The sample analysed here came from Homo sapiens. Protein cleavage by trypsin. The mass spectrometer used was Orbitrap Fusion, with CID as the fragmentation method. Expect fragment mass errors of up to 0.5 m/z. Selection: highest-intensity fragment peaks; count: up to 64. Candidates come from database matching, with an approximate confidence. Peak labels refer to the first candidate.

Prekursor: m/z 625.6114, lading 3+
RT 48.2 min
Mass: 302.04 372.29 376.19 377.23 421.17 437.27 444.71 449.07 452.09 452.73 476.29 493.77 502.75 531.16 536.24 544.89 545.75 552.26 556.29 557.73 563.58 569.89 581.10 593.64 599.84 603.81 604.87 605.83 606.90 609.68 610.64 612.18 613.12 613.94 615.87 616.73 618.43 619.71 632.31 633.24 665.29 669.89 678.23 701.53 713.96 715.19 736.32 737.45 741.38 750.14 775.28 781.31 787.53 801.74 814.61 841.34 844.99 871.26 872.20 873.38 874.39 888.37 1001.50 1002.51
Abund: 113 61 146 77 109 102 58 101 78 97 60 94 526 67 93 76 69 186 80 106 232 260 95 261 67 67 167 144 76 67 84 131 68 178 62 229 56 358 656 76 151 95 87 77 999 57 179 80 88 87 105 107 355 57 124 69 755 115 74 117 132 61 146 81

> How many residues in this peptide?
The peptide is 13 residues long.

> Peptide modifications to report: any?
Yes, record carbamidomethylation on C6, carbamidomethylation on C9 and a TMT 6/10/11-plex tag on K13.

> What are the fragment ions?
m/z 302.04: b3
m/z 372.29: y4^2
m/z 376.19: y1
m/z 449.07: b4
m/z 502.75: y6^2
m/z 552.26: y7^2
m/z 557.73: b9-18^2 or y11-18^3
m/z 612.18: b5
m/z 613.12: b5+i
m/z 619.71: prec-18^3
m/z 632.31: y8^2
m/z 713.96: y9^2
m/z 741.38: b12-18^2
m/z 750.14: b12^2
m/z 787.53: y10^2
m/z 844.99: y11^2
m/z 871.26: b7
m/z 872.20: b7+i

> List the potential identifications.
{"GEDFYC(cam)VTC(cam)HETK(tmt)": "99%"}

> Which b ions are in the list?
b3, b4, b5, b7 and b12.

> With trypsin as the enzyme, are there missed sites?
No, none.